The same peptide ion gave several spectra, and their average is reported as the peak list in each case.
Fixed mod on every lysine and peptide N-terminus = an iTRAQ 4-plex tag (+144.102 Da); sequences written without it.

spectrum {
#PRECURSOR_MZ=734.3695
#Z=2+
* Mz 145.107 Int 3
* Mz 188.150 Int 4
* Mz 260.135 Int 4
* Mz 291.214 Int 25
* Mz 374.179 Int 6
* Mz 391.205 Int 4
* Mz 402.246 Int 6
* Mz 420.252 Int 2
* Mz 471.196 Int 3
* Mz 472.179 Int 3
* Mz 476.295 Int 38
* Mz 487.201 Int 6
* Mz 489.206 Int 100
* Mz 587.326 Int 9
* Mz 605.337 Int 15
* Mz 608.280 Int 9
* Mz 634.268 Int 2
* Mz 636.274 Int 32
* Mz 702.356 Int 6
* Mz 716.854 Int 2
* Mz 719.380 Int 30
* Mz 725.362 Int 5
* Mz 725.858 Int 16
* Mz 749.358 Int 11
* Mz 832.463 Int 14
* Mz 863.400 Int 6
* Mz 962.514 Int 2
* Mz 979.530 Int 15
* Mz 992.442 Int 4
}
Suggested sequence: DNDFLNEGQK (very strong)
Modifications: only the fixed ones
Intensity explained: 95%
Ion assignments:
489.21: b(3)
476.30: y(3)
636.27: b(4)
719.38: y(5)
291.21: y(1)
725.86: parent-NH3^2+
605.34: y(4)
979.53: y(7)
832.46: y(6)
749.36: b(5)
608.28: a(4)
587.33: y(4)-H2O
402.25: y(2)-NH3
374.18: b(2)
863.40: b(6)
702.36: y(5)-NH3
725.36: parent-H2O^2+
992.44: b(7)
260.14: b(1)
472.18: b(3)-NH3
145.11: cleaved tag
471.20: b(3)-H2O

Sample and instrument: The biological material was derived from Plasmodium falciparum. Fragmentation used: HCD.